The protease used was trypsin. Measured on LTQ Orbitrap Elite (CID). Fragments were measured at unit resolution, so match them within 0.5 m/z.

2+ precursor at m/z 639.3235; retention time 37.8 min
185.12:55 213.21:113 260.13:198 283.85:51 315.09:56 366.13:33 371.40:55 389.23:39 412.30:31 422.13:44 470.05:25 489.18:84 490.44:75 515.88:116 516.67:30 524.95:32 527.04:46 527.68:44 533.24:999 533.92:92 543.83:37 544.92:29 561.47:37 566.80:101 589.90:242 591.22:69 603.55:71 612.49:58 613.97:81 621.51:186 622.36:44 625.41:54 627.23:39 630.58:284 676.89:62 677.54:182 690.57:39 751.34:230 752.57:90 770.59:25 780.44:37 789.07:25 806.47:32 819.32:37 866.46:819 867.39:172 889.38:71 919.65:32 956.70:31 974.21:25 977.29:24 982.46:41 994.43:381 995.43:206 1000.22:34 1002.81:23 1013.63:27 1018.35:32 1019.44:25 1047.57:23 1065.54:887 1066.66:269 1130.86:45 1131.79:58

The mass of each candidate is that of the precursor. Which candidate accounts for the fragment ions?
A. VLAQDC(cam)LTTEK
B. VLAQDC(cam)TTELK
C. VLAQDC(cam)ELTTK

Select B (VLAQDC(cam)TTELK). The matched b and y ions number 13 for A, 17 for B and 12 for C.

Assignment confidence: confident, 99%
Fragment matches: y2 = 260.13, y3 = 389.23, y4 = 490.44, y5 = 591.22, y6 = 751.34, y7 = 866.46, y8 = 994.43, y9 = 1065.54, y9(2+) = 533.24, y10(2+) = 589.90, b2 = 213.21, b4 = 412.30, b8 = 889.38, b9 = 1018.35, y9-H2O = 1047.57, a2 = 185.12, precursor-H2O(2+) = 630.58, y7+i = 867.39, y8+i = 995.43, b9+i = 1019.44, y9+i = 1066.66